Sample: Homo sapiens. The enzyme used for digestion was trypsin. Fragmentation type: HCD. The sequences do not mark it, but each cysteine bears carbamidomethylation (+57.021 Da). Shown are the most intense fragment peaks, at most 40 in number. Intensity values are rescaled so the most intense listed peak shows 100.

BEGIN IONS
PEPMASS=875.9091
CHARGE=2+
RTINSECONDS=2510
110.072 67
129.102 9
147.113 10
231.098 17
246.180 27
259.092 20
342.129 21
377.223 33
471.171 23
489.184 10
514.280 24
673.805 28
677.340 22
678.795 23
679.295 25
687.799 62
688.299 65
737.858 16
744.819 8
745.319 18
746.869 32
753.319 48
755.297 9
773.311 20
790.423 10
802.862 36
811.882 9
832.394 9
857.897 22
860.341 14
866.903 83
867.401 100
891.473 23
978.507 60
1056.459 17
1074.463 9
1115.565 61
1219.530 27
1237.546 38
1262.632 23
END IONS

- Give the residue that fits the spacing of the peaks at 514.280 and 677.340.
  The gap comes to 163.060. The residue that fits is tyrosine (Y), residue mass 163.063.

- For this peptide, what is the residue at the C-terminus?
  Lysine, i.e. K.

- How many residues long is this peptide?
  14 amino acid residues.

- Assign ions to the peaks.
    147.113 y1
  246.180 y2
  377.223 y3
  514.280 y4
  677.340 y5
  790.423 y6
  891.473 y7
  978.507 y8
  1115.565 y9
  1262.632 y10
  746.869 y12 2+
  259.092 b2
  489.184 b4
  773.311 b6
  860.341 b7
  1074.463 b9
  1237.546 b10
  687.799 b11 2+
  753.319 b12 2+
  802.862 b13 2+
  129.102 y1-H2O
  737.858 y12-H2O 2+
  342.129 b3-H2O
  471.171 b4-H2O
  755.297 b6-H2O
  1056.459 b9-H2O
  1219.530 b10-H2O
  678.795 b11-H2O 2+
  231.098 a2
  745.319 a6
  866.903 precursor-H2O 2+
  867.401 precursor-NH3 2+
  110.072 immonium H
  679.295 b11-H2O 2+ isotope
  688.299 b11 2+ isotope

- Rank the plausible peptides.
  EETEFHSTLYHMVK
Conf.: 0.99

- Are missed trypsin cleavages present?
  No missed cleavages.

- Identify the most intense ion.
  You are looking at precursor-NH3 2+ at m/z 867.401, which corresponds to the whole peptide after loss of ammonia.

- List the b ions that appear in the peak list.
  b2, b4, b6, b7, b9, b10, b11, b12 and b13.

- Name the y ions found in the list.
  y1, y2, y3, y4, y5, y6, y7, y8, y9, y10 and y12.